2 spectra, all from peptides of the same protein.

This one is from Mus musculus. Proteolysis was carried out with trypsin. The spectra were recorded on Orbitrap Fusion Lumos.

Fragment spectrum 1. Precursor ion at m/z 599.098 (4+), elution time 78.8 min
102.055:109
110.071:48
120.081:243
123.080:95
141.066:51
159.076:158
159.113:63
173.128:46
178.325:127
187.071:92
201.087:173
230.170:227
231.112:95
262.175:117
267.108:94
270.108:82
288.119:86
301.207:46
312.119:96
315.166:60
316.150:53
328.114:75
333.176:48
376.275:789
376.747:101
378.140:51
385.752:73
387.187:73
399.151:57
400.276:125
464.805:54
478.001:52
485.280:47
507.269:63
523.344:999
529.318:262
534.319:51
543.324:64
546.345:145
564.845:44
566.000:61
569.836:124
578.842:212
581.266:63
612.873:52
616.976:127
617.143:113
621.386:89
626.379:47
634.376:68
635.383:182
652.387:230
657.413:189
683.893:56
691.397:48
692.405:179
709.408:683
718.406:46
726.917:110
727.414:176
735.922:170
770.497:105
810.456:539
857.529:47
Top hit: AVEK(+229.16)LSVEALNSLTGEFK(+229.16) (99%)
Fragment assignments: {"y(2)": 523.344, "y(1)": 376.275, "y(4)": 709.408, "y(5)": 810.456, "immonium F": 120.081, "y(3)": 652.387, "intact tag": 230.170, "b(9)++": 578.842, "b(4)": 657.413, "b(10)++": 635.383, "b(11)++": 692.405, "b(12)-NH3++": 727.414, "int. EA": 201.087, "b(12)++": 735.922, "int. TG": 159.076, "b(9)-H2O++": 569.836, "y(2)++": 262.175, "b(12)-H2O++": 726.917, "immonium E": 102.055, "b(5)": 770.497, "b(5)-H2O++": 376.747, "int. GE": 187.071, "int. TGE": 288.119, "int. TGE-H2O": 270.108, "int. SVEA": 387.187, "b(5)++": 385.752, "y(3)-H2O": 634.376, "b(8)++": 543.324, "int. LNS": 315.166, "b(11)-NH3++": 683.893, "int. SVE": 316.150, "b(8)-H2O++": 534.319, "int. TG-H2O": 141.066, "y(4)-H2O": 691.397, "b(10)-H2O++": 626.379, "b(6)": 857.529}

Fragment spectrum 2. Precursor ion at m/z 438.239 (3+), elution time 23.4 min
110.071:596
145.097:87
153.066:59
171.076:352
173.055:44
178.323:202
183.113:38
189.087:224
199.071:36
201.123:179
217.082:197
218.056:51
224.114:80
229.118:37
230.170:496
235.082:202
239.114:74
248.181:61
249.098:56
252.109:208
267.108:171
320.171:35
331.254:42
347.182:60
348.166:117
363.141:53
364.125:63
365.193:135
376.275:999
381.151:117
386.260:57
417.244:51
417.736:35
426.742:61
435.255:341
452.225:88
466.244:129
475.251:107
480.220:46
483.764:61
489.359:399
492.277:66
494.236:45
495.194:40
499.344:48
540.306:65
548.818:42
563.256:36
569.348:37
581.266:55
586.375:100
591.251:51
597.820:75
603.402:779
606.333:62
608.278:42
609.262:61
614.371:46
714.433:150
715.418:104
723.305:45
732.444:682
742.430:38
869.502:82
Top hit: TDLNHENLK(+229.16) (99%)
Fragment assignments: {"y(1)": 376.275, "y(3)": 603.402, "y(4)": 732.444, "immonium H": 110.071, "intact tag": 230.170, "y(2)": 489.359, "y(5)++": 435.255, "a(2)": 189.087, "int. NH": 252.109, "b(2)": 217.082, "int. DL-CO": 201.123, "int. HE": 267.108, "y(4)-H2O": 714.433, "int. LNH": 365.193, "int. NHE": 381.151, "y(4)-NH3": 715.418, "y(3)-NH3": 586.375, "y(5)": 869.502, "int. NH-CO": 224.114, "y(8)-NH3++": 597.820, "int. HE-CO": 239.114, "y(6)++": 492.277, "y(7)-NH3++": 540.306, "y(8)++": 606.333, "y(6)-NH3++": 483.764, "y(5)-NH3++": 426.742, "int. HE-H2O": 249.098, "b(5)": 581.266, "int. NHE-H2O": 363.141, "int. DLNH": 480.220, "int. LNHE": 494.236, "y(7)++": 548.818, "int. NHEN": 495.194, "int. DL": 229.118, "b(2)-H2O": 199.071, "b(5)-H2O": 563.256}

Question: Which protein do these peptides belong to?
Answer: Creatine kinase M-type (Ckm, P07310).

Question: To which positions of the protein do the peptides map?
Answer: TDLNHENLK (108-116), AVEKLSVEALNSLTGEFK (153-170).

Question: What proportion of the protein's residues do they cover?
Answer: In residues: 27 of 381, or 7%.